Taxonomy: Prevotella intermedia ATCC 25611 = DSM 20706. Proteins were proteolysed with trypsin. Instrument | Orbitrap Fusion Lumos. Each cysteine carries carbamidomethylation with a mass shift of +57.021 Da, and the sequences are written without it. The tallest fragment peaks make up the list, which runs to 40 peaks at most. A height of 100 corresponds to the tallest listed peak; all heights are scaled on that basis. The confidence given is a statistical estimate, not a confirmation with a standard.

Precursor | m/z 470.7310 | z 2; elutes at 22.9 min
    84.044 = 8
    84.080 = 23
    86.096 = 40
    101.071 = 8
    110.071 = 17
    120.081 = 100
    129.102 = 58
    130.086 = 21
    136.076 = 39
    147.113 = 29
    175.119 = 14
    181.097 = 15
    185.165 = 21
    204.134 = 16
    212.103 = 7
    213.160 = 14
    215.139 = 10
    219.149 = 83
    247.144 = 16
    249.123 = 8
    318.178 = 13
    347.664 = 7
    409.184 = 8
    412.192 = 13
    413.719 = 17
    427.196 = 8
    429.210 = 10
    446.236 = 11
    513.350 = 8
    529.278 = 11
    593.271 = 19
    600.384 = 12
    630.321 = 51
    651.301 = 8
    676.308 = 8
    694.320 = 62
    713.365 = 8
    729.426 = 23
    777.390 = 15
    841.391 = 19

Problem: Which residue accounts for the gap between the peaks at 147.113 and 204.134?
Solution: The residue matching the gap of 57.021 is glycine (G), residue mass 57.021.

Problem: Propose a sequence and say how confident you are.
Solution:
* VFTM(ox)QNGK	confident

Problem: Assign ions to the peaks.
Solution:
* 84.044 = imm. Q-NH3
* 84.080 = imm. K-NH3
* 101.071 = imm. Q
* 120.081 = imm. F
* 129.102 = y_1-H2O
* 130.086 = y_1-NH3
* 147.113 = y_1
* 204.134 = y_2
* 219.149 = a_2
* 247.144 = b_2
* 249.123 = FT internal
* 318.178 = y_3
* 347.664 = y_6^2
* 412.192 = y_7-H2O^2
* 429.210 = y_4-NH3
* 446.236 = y_4
* 593.271 = y_5
* 630.321 = y_6-CH4SO
* 676.308 = y_6-H2O
* 694.320 = y_6
* 777.390 = y_7-CH4SO
* 841.391 = y_7

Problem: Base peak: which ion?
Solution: The m/z 120.081 peak is imm. F, meaning the immonium ion of phenylalanine.